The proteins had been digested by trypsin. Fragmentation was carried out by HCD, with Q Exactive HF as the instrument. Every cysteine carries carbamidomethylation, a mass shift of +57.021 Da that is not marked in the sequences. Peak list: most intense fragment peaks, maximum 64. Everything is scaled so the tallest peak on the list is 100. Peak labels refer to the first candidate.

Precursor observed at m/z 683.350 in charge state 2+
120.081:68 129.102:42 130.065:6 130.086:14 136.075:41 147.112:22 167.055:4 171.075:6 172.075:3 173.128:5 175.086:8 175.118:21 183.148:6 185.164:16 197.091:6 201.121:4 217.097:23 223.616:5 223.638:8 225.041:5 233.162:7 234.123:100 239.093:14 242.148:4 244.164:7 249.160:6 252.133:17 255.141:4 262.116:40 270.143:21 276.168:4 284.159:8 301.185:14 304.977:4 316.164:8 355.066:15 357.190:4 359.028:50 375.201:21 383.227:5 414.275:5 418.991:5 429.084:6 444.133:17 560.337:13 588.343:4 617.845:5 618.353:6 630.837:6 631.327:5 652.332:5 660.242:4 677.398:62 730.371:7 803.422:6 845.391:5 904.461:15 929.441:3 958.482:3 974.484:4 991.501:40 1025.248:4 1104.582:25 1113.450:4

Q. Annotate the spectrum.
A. Imm-F 120.08; y1-H2O 129.10; y1-NH3 130.09; y1 147.11; internal LS-CO 173.13; internal LS 201.12; a2 234.12; b2 262.12; b3-H2O 357.19; b3 375.20; y5 560.34; y7 803.42; b8-H2O 845.39; y8 904.46; y9-NH3 974.48; b10 1104.58

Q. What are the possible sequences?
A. {"NFLSTNEGKLDK": "99%"}